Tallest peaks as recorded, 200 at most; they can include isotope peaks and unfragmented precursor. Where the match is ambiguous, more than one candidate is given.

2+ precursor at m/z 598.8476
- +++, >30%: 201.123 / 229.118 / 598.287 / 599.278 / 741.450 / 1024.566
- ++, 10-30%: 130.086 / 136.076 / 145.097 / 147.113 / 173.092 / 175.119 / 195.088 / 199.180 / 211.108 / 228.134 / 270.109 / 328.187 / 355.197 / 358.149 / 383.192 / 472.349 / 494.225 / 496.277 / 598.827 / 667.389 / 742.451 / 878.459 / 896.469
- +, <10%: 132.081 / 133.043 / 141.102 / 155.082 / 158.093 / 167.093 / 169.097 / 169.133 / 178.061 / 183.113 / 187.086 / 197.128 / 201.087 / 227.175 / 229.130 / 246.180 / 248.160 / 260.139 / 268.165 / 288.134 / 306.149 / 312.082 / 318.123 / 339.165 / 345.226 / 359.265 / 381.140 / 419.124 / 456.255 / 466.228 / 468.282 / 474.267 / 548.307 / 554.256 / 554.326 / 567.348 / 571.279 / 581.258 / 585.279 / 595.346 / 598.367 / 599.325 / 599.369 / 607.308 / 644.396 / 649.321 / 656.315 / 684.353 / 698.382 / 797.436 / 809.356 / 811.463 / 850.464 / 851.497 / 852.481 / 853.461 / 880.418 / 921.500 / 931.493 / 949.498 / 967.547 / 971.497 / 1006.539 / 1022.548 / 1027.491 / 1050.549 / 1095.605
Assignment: VEVQPGDIIVK
Est. probability: 99%
Modifications: none | Monoisotopic mass: 1195.6812 Da | Explained intensity: 37% | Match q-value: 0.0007 | From protein: protein-serine/threonine phosphatase (KK1_013244, A0A151TIR9) | Position in protein: 496-506 | Observed mass: 1195.681 Da
Peaks accounted for:
y1 +K 147.113
y2 +V 246.180
y3 +I 359.265
y4 +I 472.349
y6 +GD 644.396
y7 +P 741.450
b2 +VE 229.118
b3 +V 328.187
y1-17 130.086
y8-18 851.497
y8-17 852.481
b2-18 211.108
a2 201.123
int. PGD 270.109
int. PGDI 383.192
int. PGDII 496.277
int. PGDIIV 595.346
y7 M+1 742.451

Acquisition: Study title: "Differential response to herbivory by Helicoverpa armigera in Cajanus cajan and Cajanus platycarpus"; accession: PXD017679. The sample under study is from Cajanus cajan. The sample: material: leaf. Digested with trypsin. Mass spectrometer: Q Exactive HF.